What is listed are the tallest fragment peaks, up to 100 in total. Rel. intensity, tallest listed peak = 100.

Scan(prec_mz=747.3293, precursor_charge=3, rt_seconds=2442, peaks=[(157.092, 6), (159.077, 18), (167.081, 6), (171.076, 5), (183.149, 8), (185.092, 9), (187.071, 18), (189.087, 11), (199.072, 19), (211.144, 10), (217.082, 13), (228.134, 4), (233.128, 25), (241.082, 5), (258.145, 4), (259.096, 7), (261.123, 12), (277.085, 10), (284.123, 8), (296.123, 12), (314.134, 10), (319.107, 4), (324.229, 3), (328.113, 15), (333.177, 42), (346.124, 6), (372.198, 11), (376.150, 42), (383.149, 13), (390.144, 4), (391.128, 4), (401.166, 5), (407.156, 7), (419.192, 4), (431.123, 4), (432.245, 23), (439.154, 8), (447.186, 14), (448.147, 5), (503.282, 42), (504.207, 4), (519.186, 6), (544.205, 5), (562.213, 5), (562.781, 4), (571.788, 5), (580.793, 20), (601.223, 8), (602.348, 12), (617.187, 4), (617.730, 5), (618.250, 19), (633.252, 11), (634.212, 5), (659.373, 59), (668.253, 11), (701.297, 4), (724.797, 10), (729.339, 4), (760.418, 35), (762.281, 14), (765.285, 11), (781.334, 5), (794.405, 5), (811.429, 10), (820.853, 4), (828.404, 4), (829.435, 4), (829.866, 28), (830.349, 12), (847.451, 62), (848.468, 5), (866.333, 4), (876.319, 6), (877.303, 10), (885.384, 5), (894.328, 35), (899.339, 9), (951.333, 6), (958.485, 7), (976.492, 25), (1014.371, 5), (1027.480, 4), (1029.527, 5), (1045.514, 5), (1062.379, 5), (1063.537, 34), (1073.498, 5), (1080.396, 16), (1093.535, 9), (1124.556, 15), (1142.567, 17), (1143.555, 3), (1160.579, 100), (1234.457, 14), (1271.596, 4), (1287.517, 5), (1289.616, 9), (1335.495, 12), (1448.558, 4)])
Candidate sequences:
  GEPYDAGNM(+15.99)EPSESTGVAVGEK (prob. 99%)
Formula: C92H142N24O39S | Matched intensity: 68% | Backbone bonds with an ion: 16 of 21
Fragment ions: 159.077 [a2] | 167.081 [int(PS-H2O)] | 171.076 [int(ST-H2O)] | 185.092 [int(PS)] | 187.071 [b2] | 189.087 [int(ST)] | 199.072 [int(SE-H2O)] | 217.082 [int(SE)] | 228.134 [int(GVA)] | 233.128 [int(PY-CO)] | 258.145 [y2-H2O] | 261.123 [int(PY)] | 277.085 [int(M(+15.99)E)] | 284.123 [b3] | 296.123 [int(EPS-H2O)] | 314.134 [int(EPS)] | 319.107 [int(GNM(+15.99))] | 333.177 [y3] | 372.198 [y8-NH3++] | 376.150 [int(PYD)] | 390.144 [int(AGNM(+15.99))] | 391.128 [int(NM(+15.99)E)] | 401.166 [int(PSES)] | 407.156 [int(YDAG)] | 419.192 [a4] | 432.245 [y4] | 447.186 [b4] | 448.147 [int(GNM(+15.99)E)] | 503.282 [y5] | 504.207 [int(PYDAG)] | 544.205 [b5-H2O] | 562.213 [b5] | 571.788 [y12-H2O++] | 580.793 [y12++] | 602.348 [y6] | 618.250 [int(PYDAGN)] | 633.252 [b6] | 659.373 [y7] | 760.418 [y8] | 829.435 [y9-H2O] | 847.451 [y9] | 958.485 [y10-H2O] | 976.492 [y10] | 1045.514 [y11-H2O] | 1062.379 [b10-H2O] | 1063.537 [y11] | 1080.396 [b10] | 1142.567 [y12-H2O] | 1143.555 [y12-NH3] | 1160.579 [y12] | 1271.596 [y13-H2O] | 1289.616 [y13]

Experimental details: Organism(s): Sordaria macrospora. Recorded for this sample: strain: R19027 (wild type); genotype: wild type; genome: PRJNA391581; material: mycelium; time: 7 days; medium: BMM liquid medium; method: trypsin digestion, pH 8. Peptides were generated by digestion with trypsin.